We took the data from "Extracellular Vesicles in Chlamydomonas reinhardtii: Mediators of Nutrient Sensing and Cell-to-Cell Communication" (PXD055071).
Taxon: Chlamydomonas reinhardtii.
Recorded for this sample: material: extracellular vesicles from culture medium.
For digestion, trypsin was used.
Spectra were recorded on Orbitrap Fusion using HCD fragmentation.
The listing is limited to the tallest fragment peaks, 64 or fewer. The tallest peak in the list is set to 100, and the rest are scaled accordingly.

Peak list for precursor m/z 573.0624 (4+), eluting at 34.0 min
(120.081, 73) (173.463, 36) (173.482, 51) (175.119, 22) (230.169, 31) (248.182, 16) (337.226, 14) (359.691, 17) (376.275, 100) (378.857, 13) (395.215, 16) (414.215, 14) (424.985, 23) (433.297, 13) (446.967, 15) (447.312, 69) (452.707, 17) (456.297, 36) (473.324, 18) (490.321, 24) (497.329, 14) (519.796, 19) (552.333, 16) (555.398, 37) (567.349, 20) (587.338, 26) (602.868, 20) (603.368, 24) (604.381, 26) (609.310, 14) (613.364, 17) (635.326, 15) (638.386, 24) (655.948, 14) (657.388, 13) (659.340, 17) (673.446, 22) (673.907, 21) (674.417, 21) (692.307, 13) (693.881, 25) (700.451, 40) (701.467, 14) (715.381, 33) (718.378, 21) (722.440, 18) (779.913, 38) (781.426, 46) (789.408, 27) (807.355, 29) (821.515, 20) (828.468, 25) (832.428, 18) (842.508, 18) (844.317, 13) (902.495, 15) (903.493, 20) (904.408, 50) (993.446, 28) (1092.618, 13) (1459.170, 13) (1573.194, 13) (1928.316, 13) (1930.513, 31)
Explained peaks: 175.119 (y(1)); 456.297 (y(4)); 603.368 (y(5)); 359.691 (y(6)^2); 832.428 (y(7)); 587.338 (b(3)); 718.378 (b(4)); 789.408 (b(5)); 902.495 (b(6)); 120.081 (immonium F); 230.169 (intact tag)
Shortlist:
1. [TMT6plex]-TQQMALVVTNAANDFPALR, probability 99%
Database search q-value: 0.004
Observed mass: 2288.220 Da
Order not shown by the fragments: T1-Q3, V7-A12, P16-L18